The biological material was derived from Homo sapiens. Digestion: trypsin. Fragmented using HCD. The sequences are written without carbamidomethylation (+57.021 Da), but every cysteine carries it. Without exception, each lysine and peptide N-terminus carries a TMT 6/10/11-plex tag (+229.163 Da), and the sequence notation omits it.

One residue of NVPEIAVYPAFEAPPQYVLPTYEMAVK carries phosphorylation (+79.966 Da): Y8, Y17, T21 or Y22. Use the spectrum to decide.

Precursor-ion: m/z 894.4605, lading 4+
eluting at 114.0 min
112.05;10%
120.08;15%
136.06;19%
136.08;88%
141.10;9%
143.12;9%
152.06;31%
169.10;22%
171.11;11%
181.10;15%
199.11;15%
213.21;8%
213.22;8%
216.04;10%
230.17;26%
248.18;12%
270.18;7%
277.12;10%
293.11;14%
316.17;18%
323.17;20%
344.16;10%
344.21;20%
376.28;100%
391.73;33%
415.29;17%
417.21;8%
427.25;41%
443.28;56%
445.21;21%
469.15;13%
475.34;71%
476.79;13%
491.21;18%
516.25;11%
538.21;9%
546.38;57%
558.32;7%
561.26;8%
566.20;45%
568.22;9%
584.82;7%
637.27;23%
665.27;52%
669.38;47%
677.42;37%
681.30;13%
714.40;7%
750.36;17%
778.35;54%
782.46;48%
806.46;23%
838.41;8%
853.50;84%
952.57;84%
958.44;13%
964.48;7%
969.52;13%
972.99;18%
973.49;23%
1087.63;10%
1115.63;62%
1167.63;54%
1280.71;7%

The site that agrees with y8 at 1167.63 and y9 at 1280.71 is Y17 and not T21. A fit to y6 at 969.52, y8 at 1167.63 and y9 at 1280.71 is obtained with Y17 and not with Y22. On the basis of y14^2 at 972.99 and b8 at 1115.63, the site that fits is Y17, not Y8. Assigned site Y17: NVPEIAVYPAFEAPPQY[Phospho]VLPTYEMAVK.

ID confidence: high
Ion assignments:
| m/z | ion |
|---|---|
| 120.08 | immonium F |
| 136.08 | immonium Y |
| 141.10 | internal-PA-CO |
| 143.12 | internal-AV-CO |
| 169.10 | internal-PA |
| 171.11 | internal-AV |
| 181.10 | internal-PT-H2O |
| 199.11 | internal-PT |
| 216.04 | immonium Y(ph) |
| 230.17 | tag ion |
| 277.12 | internal-FE |
| 293.11 | internal-YE |
| 316.17 | internal-PAF |
| 323.17 | internal-PPQ |
| 344.21 | b1 |
| 376.28 | y1 |
| 415.29 | a2 |
| 443.28 | b2 |
| 445.21 | internal-PAFE |
| 469.15 | internal-PQY[Phospho] |
| 475.34 | y2 |
| 491.21 | internal-PTYE |
| 516.25 | internal-PAFEA |
| 546.38 | y3 |
| 566.20 | internal-PPQY[Phospho] |
| 568.22 | internal-PQY[Phospho]V |
| 665.27 | internal-PPQY[Phospho]V |
| 669.38 | b4 |
| 677.42 | y4 |
| 681.30 | internal-PQY[Phospho]VL |
| 778.35 | internal-PPQY[Phospho]VL |
| 782.46 | b5 |
| 806.46 | y5 |
| 853.50 | b6 |
| 952.57 | b7 |
| 964.48 | y14-NH3^2 |
| 969.52 | y6 |
| 972.99 | y14^2 |
| 973.49 | y14^2 M+1 |
| 1087.63 | a8 |
| 1115.63 | b8 |
| 1167.63 | y8 |
| 1280.71 | y9 |